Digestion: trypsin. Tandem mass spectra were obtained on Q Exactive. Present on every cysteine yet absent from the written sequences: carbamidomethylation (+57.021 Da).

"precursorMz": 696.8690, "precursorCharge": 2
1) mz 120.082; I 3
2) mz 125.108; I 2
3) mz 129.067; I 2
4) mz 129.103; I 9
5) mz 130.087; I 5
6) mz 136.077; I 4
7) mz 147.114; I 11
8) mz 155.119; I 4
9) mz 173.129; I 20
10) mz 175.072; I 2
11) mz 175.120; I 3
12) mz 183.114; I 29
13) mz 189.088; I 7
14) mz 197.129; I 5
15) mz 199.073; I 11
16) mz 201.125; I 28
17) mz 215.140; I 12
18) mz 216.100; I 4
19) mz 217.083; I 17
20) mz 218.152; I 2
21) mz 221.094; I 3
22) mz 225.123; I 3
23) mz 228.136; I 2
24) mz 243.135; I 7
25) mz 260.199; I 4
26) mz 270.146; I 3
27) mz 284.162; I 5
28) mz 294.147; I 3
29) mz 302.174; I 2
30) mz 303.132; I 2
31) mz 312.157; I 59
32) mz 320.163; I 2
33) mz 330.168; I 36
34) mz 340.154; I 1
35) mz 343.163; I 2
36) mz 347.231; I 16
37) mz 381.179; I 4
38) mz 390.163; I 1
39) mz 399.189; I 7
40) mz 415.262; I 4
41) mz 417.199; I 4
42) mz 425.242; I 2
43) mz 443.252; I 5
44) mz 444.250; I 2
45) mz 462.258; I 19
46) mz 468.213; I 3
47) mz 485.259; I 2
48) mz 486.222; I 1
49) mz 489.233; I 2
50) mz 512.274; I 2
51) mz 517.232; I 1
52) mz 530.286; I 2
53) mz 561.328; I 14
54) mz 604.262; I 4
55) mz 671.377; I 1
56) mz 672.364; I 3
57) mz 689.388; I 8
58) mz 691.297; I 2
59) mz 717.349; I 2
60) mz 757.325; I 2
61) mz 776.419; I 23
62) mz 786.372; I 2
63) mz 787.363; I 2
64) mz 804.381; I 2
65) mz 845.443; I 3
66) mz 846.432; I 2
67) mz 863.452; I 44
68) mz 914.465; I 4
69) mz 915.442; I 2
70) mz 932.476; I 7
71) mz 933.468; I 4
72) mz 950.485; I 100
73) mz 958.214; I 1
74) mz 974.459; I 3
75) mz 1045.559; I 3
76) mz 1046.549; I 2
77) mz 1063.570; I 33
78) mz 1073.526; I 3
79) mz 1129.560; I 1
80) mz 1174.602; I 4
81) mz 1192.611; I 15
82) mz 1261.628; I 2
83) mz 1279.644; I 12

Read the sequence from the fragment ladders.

For the precursor at m/z 696.8690 in charge state 2+, the neutral mass is 1391.723 Da.

y series, reading in from the C-terminus, initial value water plus a proton (19.018):
y1 147.114: +128.096 = K
y2 260.199: +113.085 = L/I
y3 347.231: +87.032 = S
y4 462.258: +115.027 = D
y5 561.328: +99.070 = V
y6 689.388: +128.060 = Q
y7 776.419: +87.031 = S
y8 863.452: +87.033 = S
y9 950.485: +87.033 = S
y10 1063.570: +113.085 = L/I
y11 1192.611: +129.041 = E
y12 1279.644: +87.033 = S
From the last y ion to the whole peptide (MH+): 113.09 = L/I

From a start of one proton (1.007), the b ions read from the N-terminal end:
b2 201.125: +200.118 = possibly L/I + S, or T + V (order not shown)
b3 330.168: +129.043 = E
b4 443.252: +113.084 = L/I
b5 530.286: +87.034 = S

matched_peptide = LSELSSSQVDSLK; calculated_mass = 1391.714 Da. The ladders do not distinguish L from I.

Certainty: confident, 99%
Annotation:
147.114	y1
260.199	y2
347.231	y3
462.258	y4
561.328	y5
689.388	y6
776.419	y7
863.452	y8
950.485	y9
1063.570	y10
1192.611	y11
1279.644	y12
201.125	b2
330.168	b3
443.252	b4
530.286	b5
129.103	y1-H2O
130.087	y1-NH3
444.250	y4-H2O
671.377	y6-H2O
672.364	y6-NH3
845.443	y8-H2O
846.432	y8-NH3
932.476	y9-H2O
1045.559	y10-H2O
1046.549	y10-NH3
1174.602	y11-H2O
1261.628	y12-H2O
183.114	b2-H2O
312.157	b3-H2O
425.242	b4-H2O
512.274	b5-H2O
173.129	a2
302.174	a3
175.072	internal SS
189.088	internal SE-CO
199.073	internal SE-H2O
215.140	internal EL-CO
216.100	internal SQ
217.083	internal SE
225.123	internal EL-H2O
228.136	internal QV
243.135	internal EL
303.132	internal SSQ
343.163	internal QVD
390.163	internal SSSQ
417.199	internal SELS